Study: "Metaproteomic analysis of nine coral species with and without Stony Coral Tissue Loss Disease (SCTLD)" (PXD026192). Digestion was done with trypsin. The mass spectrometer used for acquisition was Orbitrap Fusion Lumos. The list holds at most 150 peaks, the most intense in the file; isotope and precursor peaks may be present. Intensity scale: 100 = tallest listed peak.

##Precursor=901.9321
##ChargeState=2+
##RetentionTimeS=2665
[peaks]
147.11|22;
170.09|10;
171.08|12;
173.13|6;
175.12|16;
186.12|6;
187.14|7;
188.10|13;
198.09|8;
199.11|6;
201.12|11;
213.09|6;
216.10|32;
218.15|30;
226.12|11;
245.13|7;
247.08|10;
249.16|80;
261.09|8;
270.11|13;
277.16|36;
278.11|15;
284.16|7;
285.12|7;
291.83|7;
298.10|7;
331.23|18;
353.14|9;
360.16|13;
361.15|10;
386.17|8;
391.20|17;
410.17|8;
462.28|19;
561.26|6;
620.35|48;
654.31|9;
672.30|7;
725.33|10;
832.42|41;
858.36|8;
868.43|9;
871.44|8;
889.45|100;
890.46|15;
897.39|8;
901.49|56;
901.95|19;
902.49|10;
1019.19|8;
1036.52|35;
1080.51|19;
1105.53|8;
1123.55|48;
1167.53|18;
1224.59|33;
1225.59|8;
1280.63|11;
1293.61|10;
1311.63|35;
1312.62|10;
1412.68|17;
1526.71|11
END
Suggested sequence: unassigned
Observed mass: 1801.850 Da